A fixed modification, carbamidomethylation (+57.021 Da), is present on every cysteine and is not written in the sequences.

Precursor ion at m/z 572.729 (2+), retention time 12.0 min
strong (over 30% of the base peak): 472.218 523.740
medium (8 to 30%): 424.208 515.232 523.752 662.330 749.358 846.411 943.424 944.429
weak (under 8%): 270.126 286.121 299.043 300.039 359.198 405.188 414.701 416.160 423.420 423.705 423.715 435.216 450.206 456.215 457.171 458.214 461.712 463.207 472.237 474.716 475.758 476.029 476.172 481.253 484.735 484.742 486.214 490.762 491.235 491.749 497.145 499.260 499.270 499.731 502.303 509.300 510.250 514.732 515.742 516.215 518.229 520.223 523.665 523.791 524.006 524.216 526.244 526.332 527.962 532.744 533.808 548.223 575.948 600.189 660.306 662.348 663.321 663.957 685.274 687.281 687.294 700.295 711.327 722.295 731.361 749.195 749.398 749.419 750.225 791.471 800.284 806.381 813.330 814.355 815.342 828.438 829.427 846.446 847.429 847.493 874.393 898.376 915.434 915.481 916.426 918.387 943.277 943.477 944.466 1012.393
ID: MS(ph)PSYHQSK
Chance of being right: 99%
Close rivals: n/a
Elemental formula: C45H70N13O18PS
Theoretical neutral mass: 1143.4420 Da
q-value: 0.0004
Protein match: Vacuolar protein sorting-associated protein 8 homolog (VPS8, Q8N3P4)
Taxon: Homo sapiens
Precursor neutral mass: 1143.443 Da
Residues the ladder does not order: M1-S2, H6-K9
Annotation: 499.260 is y4 | 662.330 is y5 | 749.358 is y6 | 846.411 is y7 | 423.705 is y7 2+ | 299.043 is b2 | 481.253 is y4-H2O | 731.361 is y6-H2O | 414.701 is y7-H2O 2+ | 915.434 is y8-H3PO4 | 458.214 is y8-H3PO4 2+ | 548.223 is b5-H3PO4 | 685.274 is b6-H3PO4 | 813.330 is b7-H3PO4 | 523.740 is precursor-H3PO4 2+ | 516.215 is int SYHQ

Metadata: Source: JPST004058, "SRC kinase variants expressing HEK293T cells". The sample was obtained from Homo sapiens. Conditions of this sample: strain: HEK293T; material: cell lysate; extract: TiO2 phosphopeptide enrichment; genotype: GFP only (control). The peptides result from digestion with trypsin.